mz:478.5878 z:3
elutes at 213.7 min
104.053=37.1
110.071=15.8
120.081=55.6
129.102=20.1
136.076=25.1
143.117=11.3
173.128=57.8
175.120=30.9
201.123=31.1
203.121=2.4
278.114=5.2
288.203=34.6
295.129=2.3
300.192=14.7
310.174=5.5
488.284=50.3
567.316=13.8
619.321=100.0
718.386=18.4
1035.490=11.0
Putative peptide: SLVVGEMVMAELR
Conf.: almost certain
Competing matches: none
PTMs: none; Formula: C61H108N16O19S2; Mass error: -0.2 ppm; Share of listed intensity explained: 74%; Bonds covered: 8 of 12; From protein: Transcriptional repressor NrdR (nrdR, Q88QI0); Organism: Pseudomonas putida; Observed mass: 1432.742 Da; Order not fixed by the main ion series: S1-L2, G5-M7, A10-E11
Ions assigned: 104.053 (imm. M), 173.128 (a2), 175.120 (y1), 201.123 (b2), 288.203 (y2), 300.192 (b3), 488.284 (y4), 567.316 (b6-H2O), 619.321 (y5), 718.386 (y6), 1035.490 (y9)

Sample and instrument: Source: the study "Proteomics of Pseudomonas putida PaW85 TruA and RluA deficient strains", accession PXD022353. The material is from Pseudomonas putida KT2440. Enzyme used for proteolysis: trypsin. What were the spectra measured on? LTQ Orbitrap XL.